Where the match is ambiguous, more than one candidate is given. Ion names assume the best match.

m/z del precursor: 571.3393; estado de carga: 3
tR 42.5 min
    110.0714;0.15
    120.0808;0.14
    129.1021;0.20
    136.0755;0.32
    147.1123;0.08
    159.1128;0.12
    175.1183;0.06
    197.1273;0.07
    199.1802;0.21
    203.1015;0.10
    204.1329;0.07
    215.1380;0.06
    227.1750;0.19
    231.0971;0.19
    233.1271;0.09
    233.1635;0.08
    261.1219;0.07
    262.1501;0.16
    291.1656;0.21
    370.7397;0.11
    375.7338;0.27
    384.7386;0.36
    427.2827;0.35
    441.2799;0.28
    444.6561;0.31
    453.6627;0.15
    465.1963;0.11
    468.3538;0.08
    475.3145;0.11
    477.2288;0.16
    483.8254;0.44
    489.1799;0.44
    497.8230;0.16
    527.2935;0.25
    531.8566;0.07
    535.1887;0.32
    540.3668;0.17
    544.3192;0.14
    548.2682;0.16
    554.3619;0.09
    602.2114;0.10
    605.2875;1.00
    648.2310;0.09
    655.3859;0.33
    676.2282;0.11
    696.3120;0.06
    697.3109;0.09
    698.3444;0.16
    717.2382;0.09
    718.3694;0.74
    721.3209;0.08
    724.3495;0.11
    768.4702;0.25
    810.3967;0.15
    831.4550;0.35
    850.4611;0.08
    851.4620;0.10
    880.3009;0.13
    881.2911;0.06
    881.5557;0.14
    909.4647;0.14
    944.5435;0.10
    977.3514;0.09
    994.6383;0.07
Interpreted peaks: 129.1021 (y(1)-H2O), 147.1123 (y(1)), 199.1802 (internal-LL-CO), 204.1329 (y(2)), 227.1750 (internal-LL), 291.1656 (y(3)), 375.7338 (b(7)-H2O 2+), 384.7386 (b(7) 2+), 441.2799 (b(8) 2+), 468.3538 (internal-KLLL), 477.2288 (y(5)), 497.8230 (b(9) 2+), 527.2935 (b(5)), 548.2682 (y(6)), 554.3619 (b(10) 2+), 605.2875 (y(7)), 655.3859 (b(6)), 718.3694 (y(8)), 768.4702 (b(7)), 831.4550 (y(9)), 881.5557 (b(8)), 944.5435 (y(10)), 994.6383 (b(9))
Proposed sequence: AAREVKLLLLGAGESGK
Posterior probability: 99%
Next best: n/a
Modifications: none; Formula: C75H134N22O23; Precursor mass error: -1.8 ppm; Bonds covered: 11 of 16; Residues whose order the peaks leave open: A1-V5, G13-E14

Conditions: Taxon: Homo sapiens. Protein cleavage by trypsin. Acquired with HCD fragmentation.